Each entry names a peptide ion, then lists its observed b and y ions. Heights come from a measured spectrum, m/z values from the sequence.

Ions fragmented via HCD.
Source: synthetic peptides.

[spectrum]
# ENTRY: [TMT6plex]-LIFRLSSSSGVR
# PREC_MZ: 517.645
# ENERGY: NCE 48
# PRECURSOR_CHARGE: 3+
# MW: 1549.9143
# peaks
(175.119,86) y1
(274.187,3) y2
(331.209,8) y3
(343.254,100) b1
(380.258,7) b4(2+)
(418.241,9) y4
(456.338,76) b2
(480.316,4) b6(2+)
(505.273,12) y5
(523.832,2) b7(2+)
(567.348,3) b8(2+)
(592.305,15) y6
(603.407,21) b3
(610.864,3) b9(2+)
(639.374,2) b10(2+)
(679.337,31) y7
(792.421,20) y8

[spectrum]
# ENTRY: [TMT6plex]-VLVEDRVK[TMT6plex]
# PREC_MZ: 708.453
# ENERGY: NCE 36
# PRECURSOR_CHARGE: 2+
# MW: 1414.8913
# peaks
(329.239,90) b1
(373.740,13) y4(2+)
(376.276,43) y1
(442.323,54) b2
(471.285,24) b6(2+)
(475.344,20) y2
(487.795,4) y6(2+)
(520.819,6) b7(2+)
(541.391,30) b3
(544.337,9) y7(2+)
(631.445,100) y3
(670.434,33) b4
(746.472,47) y4
(785.461,78) b5
(875.515,22) y5
(941.562,14) b6
(974.583,36) y6
(1040.630,8) b7
(1087.667,92) y7

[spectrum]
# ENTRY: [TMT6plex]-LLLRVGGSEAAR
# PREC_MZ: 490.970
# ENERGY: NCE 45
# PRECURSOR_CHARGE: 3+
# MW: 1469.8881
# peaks
(175.119,100) y1
(246.156,9) y2
(317.193,37) y3
(343.254,87) b1
(363.265,9) b4(2+)
(441.310,2) b6(2+)
(446.236,8) y4
(451.744,3) y9(2+)
(456.338,98) b2
(469.821,5) b7(2+)
(508.286,4) y10(2+)
(513.337,12) b8(2+)
(533.268,8) y5
(569.422,27) b3
(577.858,28) b9(2+)
(590.289,14) y6
(613.377,4) b10(2+)
(647.311,70) y7
(648.896,3) b11(2+)
(746.379,40) y8
(1154.709,2) b9

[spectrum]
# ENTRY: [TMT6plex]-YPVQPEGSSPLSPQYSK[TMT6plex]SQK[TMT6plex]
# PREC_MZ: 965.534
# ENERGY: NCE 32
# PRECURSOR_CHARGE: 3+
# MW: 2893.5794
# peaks
(376.276,12) y1
(393.234,100) b1
(474.816,3) y4(2+)
(490.286,5) b2
(504.334,5) y2
(518.332,5) y5(2+)
(589.355,20) b3
(591.366,14) y3
(599.863,9) y6(2+)
(712.419,55) y8(2+)
(717.413,68) b4
(755.935,27) y9(2+)
(861.004,33) y11(2+)
(904.520,12) y12(2+)
(943.509,8) b6
(948.036,4) y13(2+)
(976.546,15) y14(2+)
(1000.530,2) b7
(1035.656,11) y5
(1087.562,4) b8
(1089.594,58) y16(2+)
(1152.617,2) b17(2+)
(1153.623,6) y17(2+)
(1174.594,10) b9
(1198.720,7) y6
(1251.684,25) y19(2+)
(1384.731,2) b11
(1423.831,15) y8
(1471.763,3) b12
(1510.863,3) y9

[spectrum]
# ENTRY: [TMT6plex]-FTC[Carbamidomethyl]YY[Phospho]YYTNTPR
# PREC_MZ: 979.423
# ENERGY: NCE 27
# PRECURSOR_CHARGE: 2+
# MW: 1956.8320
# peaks
(175.119,22) y1
(272.172,90) y2
(373.219,34) y3
(377.239,100) b1
(478.286,61) b2
(487.262,28) y4
(588.310,32) y5
(638.317,33) b3
(751.373,21) y6
(801.380,20) b4
(1044.410,30) b5
(1207.473,21) b6
(1320.530,21) y9
(1370.537,18) b7
(1480.560,31) y10
(1581.608,44) y11
(1585.627,22) b9

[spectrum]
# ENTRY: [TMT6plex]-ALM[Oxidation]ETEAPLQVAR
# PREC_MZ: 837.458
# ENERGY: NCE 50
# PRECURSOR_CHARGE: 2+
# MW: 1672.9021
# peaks
(175.119,59) y1
(246.156,11) y2
(301.207,100) b1
(345.224,6) y3
(414.291,46) b2
(473.283,6) y4
(561.327,6) b3
(586.367,2) y5
(683.420,13) y6
(690.369,5) b4
(754.457,18) y7
(791.417,2) b5
(883.500,13) y8
(920.460,3) b6
(984.547,4) y9

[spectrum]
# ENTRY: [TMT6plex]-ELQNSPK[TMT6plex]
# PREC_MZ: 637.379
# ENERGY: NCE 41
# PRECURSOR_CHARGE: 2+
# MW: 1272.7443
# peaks
(359.213,65) b1
(376.276,26) y1
(472.297,34) b2
(473.328,100) y2
(560.361,26) y3
(600.355,28) b3
(674.403,26) y4
(714.398,34) b4
(801.430,33) b5
(802.462,11) y5
(915.546,26) y6

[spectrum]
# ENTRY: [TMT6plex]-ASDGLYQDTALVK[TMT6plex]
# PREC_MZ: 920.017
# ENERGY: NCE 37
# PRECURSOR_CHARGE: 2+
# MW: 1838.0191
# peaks
(301.207,32) b1
(376.276,89) y1
(388.239,16) b2
(475.344,46) y2
(503.266,100) b3
(560.288,38) b4
(588.428,29) y3
(659.465,19) y4
(673.372,61) b5
(760.513,38) y5
(836.435,33) b6
(875.540,15) y6
(964.494,15) b7
(1003.599,11) y7
(1079.521,39) b8
(1166.662,11) y8
(1180.568,14) b9
(1251.605,20) b10
(1279.746,2) y9
(1336.767,15) y10
(1364.690,14) b11
(1451.794,2) y11
(1463.758,7) b12
(1538.826,4) y12

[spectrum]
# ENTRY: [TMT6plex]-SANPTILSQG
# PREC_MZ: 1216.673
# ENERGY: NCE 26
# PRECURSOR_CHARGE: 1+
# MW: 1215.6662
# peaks
(291.130,1) y3
(404.214,1) y4
(502.282,56) b3
(599.335,3) b4
(700.383,31) b5
(715.398,22) y7
(813.467,85) b6
(926.551,100) b7
(1013.583,39) b8
(1141.641,41) b9

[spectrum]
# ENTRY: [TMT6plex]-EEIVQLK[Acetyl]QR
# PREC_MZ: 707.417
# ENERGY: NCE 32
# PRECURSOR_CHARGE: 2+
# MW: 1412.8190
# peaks
(175.119,96) y1
(303.178,13) y2
(359.213,83) b1
(473.283,25) y3
(488.255,100) b2
(586.367,16) y4
(601.339,61) b3
(700.408,81) b4
(714.426,33) y5
(813.494,45) y6
(828.466,71) b5
(926.578,28) y7
(941.551,45) b6
(1055.621,18) y8
(1111.656,11) b7

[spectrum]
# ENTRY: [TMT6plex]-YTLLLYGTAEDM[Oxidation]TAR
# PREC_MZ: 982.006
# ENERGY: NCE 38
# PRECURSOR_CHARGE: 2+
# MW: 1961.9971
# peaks
(175.119,34) y1
(246.156,25) y2
(347.204,14) y3
(393.234,64) b1
(494.281,68) b2
(607.365,90) b3
(609.266,4) y5
(720.449,100) b4
(833.533,64) b5
(910.393,1) y8
(967.415,4) y9
(996.597,17) b6
(1053.618,8) b7
(1130.478,3) y10
(1154.666,6) b8
(1225.703,2) b9
(1243.562,3) y11
(1354.746,4) b10
(1356.646,2) y12
(1469.773,5) b11

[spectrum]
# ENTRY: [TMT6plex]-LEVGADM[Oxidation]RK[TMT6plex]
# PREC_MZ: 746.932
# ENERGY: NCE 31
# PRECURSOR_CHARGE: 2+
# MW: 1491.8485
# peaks
(343.254,12) b1
(376.276,24) y1
(472.297,24) b2
(511.287,6) y7(2+)
(571.365,12) b3
(679.412,53) y3
(814.451,100) b6
(922.498,6) y6
(1021.566,6) y7
(1117.587,6) b8
(1150.609,6) y8

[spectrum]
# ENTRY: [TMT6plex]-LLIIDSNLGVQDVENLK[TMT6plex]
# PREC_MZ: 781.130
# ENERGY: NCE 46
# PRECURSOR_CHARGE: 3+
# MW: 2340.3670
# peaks
(343.254,53) b1
(376.276,59) y1
(456.338,87) b2
(489.360,22) y2
(569.422,100) b3
(603.403,20) y3
(682.506,34) b4
(732.445,21) y4
(797.533,55) b5
(831.514,10) y5
(884.565,19) b6
(946.541,7) y6
(998.608,27) b7
(1074.599,3) y7
(1111.692,3) b8
(1168.714,5) b9

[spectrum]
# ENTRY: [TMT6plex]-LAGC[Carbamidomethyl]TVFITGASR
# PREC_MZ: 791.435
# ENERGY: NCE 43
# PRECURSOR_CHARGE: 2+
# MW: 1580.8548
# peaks
(175.119,74) y1
(262.151,11) y2
(333.188,9) y3
(343.254,100) b1
(390.210,29) y4
(414.291,48) b2
(471.313,19) b3
(491.257,24) y5
(604.341,20) y6
(631.344,68) b4
(732.391,92) b5
(751.410,20) y7
(831.460,67) b6
(850.478,17) y8
(951.526,13) y9
(978.528,44) b7
(1091.612,8) b8
(1168.578,17) y11
(1239.615,36) y12
(1407.750,8) b12